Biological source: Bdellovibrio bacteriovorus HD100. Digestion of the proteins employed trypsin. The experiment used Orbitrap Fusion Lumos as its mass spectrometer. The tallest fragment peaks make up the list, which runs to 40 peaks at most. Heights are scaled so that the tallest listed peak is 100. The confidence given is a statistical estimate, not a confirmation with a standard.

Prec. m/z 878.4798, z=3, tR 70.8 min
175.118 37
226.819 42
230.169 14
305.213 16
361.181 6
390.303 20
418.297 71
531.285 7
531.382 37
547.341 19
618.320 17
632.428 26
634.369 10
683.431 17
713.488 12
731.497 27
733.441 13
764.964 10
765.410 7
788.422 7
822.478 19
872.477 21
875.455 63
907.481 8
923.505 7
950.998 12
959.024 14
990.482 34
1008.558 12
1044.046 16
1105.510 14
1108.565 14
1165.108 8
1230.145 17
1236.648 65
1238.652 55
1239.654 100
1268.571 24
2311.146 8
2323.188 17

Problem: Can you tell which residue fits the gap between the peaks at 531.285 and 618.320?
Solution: The difference is 87.035, which corresponds to serine (S), residue mass 87.032.

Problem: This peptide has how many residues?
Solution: Residue count: 19.

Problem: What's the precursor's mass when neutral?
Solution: By the relation M = (m/z − 1.00728) × 3, M is 2632.418 Da.

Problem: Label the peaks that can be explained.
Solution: 175.118 [y1]; 305.213 [cleaved tag]; 361.181 [y3]; 390.303 [a1]; 418.297 [b1]; 531.285 [y5]; 547.341 [b2]; 618.320 [y6]; 634.369 [b3]; 683.431 [b7^2]; 733.441 [b4]; 764.964 [b8^2]; 788.422 [y8]; 822.478 [b9^2]; 872.477 [p-H2O^3]; 875.455 [y9]; 907.481 [y14^2]; 923.505 [b11^2]; 950.998 [y15^2]; 959.024 [b12^2]; 990.482 [y10]; 1008.558 [b13^2]; 1044.046 [y17^2]; 1105.510 [y11]; 1108.565 [y18^2]; 1268.571 [y12]

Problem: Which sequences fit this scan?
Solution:
* [+304.2071]-IESVSLK[+304.2071]YDDSAVSGIADR [0.99]

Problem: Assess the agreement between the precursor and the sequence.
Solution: Referenced to the computed m/z of 878.4808, the error is -1.1 ppm.

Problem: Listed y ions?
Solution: y1, y3, y5, y6, y8, y9, y10, y11, y12, y14, y15, y17 and y18.

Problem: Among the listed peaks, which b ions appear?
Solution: b1, b2, b3, b4, b7, b8, b9, b11, b12 and b13.

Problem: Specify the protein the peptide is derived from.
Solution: EF-hand domain-containing protein (Bd2723, Q6MJP7), residues 334 to 352.